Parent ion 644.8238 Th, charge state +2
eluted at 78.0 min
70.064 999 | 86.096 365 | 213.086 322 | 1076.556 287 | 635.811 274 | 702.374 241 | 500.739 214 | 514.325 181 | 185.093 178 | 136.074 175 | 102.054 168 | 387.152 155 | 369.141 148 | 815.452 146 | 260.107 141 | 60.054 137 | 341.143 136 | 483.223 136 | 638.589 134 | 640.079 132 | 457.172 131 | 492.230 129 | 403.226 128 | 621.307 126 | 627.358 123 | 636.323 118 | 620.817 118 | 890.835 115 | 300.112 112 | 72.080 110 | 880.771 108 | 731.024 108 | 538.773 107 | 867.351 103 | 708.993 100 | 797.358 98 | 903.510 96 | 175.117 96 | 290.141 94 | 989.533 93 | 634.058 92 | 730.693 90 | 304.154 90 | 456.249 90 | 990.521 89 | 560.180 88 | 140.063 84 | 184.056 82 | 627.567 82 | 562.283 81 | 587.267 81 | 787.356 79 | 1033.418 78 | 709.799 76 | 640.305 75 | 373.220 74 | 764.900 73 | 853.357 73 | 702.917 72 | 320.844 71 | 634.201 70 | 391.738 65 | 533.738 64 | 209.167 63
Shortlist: {"PDSSSLAEVLDR": "99%"}
Molecular formula: C53H89N15O22
Error: +1.9 ppm
Cleavages seen: 9 of 11
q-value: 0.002
Residues whose order the peaks leave open: P1-D2, A7-E8
Matched peaks: {"imm(P)": 70.06, "imm(V)": 72.08, "imm(L/I)": 86.10, "imm(E)": 102.05, "y1": 175.12, "a2": 185.09, "b2": 213.09, "y2": 290.14, "b4-H2O": 369.14, "b4": 387.15, "y3": 403.23, "y10++": 538.77, "b6": 587.27, "precursor-H2O++": 635.81, "b7-H2O": 640.31, "y6": 702.37, "b8": 787.36, "y7": 815.45, "y9": 989.53, "y10": 1076.56}

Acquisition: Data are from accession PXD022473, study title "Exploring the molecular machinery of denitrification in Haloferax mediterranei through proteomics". The biological source of the sample is Haloferax mediterranei ATCC 33500. Sample conditions: strain: R-4 (ATCC 33500); material: membrane fraction (detergent micelles); genotype: wild type; treatment: anaerobic with 50 mM nitrate (denitrifying); time: 6 days anaerobic incubation; medium: 20% salt water with 0.5% yeast extract; extract: Triton X-100 solubilised membrane proteins; method: reversed-phase peptide LC, positive ESI QTOF, Auto MS/MS. Digestion enzyme: trypsin. The fragments were produced by CID.